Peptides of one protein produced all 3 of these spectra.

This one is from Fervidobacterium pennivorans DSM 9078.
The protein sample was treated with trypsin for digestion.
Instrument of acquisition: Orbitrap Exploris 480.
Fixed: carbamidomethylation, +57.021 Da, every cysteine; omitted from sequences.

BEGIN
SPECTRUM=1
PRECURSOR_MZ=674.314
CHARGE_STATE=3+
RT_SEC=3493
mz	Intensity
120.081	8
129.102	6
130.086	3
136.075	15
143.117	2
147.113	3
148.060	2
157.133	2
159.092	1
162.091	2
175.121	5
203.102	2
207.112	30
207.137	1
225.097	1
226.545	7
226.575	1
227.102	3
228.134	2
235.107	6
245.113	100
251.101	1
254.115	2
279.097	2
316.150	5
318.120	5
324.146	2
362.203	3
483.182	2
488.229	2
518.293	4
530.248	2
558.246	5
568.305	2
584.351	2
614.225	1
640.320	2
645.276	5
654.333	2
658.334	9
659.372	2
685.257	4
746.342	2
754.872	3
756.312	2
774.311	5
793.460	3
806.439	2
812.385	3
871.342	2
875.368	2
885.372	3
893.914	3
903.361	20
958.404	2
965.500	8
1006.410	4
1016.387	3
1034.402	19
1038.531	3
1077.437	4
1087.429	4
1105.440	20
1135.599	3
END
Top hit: SFYDSNGDGIGDFKGVSQK - 99%
Fragment ions: 120.081 immonium F, 129.102 y(1)-H2O, 130.086 y(1)-NH3, 136.075 immonium Y, 147.113 y(1), 207.112 a(2), 228.134 int. GIG, 235.107 b(2), 362.203 y(3), 518.293 y(5), 568.305 y(11)(2+), 654.333 y(13)(2+), 754.872 y(15)(2+), 793.460 y(7), 812.385 y(16)(2+), 893.914 y(17)(2+), 965.500 y(9), 1135.599 y(11)

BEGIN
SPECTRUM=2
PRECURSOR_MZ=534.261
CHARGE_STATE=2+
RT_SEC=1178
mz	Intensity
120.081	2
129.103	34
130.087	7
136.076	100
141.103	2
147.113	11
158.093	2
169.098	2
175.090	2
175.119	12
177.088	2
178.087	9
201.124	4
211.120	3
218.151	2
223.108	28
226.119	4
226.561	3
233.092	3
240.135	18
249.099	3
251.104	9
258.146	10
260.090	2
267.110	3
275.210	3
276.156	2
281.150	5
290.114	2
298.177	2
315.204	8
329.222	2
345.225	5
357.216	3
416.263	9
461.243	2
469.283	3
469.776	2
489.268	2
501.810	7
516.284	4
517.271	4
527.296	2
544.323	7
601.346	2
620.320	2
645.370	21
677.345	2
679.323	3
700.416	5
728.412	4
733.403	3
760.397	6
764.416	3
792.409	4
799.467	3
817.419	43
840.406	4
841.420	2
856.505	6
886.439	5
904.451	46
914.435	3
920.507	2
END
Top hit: YSGDTQAGIR - 99%
Fragment ions: 136.076 immonium Y, 158.093 y(1)-NH3, 175.119 y(1), 223.108 a(2), 233.092 b(2)-H2O, 251.104 b(2), 260.090 int. SGD, 290.114 b(3)-H2O, 345.225 y(3), 416.263 y(4), 527.296 y(5)-NH3, 544.323 y(5), 645.370 y(6), 760.397 y(7), 817.419 y(8), 886.439 y(9)-H2O, 904.451 y(9)
Probable co-eluting peptide: ARYTGALCR/2 at m/z 534.28, with 620.320 b(6), 677.345 y(6), 733.403 b(7), 840.406 y(7)

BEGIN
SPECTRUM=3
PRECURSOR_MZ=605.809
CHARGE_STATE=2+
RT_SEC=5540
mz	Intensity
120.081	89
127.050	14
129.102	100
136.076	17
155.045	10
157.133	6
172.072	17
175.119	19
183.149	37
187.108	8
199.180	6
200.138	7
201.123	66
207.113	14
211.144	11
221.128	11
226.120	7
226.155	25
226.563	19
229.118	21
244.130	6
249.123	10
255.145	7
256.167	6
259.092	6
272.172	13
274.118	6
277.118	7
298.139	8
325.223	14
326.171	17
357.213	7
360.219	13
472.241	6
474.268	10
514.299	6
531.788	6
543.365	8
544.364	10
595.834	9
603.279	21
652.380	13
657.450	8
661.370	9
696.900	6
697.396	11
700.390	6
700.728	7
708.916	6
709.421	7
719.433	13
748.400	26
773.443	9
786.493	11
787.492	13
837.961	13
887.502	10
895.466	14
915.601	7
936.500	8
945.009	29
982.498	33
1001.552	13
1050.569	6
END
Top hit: DISFSFELPR - 99%
Fragment ions: 120.081 immonium F, 175.119 y(1), 201.123 a(2), 229.118 b(2), 255.145 y(2)-NH3, 272.172 y(2), 298.139 b(3)-H2O, 514.299 y(4), 661.370 y(5), 748.400 y(6), 895.466 y(7), 982.498 y(8)

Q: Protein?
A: Alpha-amylase (Ferpe_1457, H9UDD3).

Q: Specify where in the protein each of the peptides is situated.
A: DISFSFELPR (89-98), SFYDSNGDGIGDFKGVSQK (371-389), YSGDTQAGIR (662-671).

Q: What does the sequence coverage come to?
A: 39 of 874 residues (4%).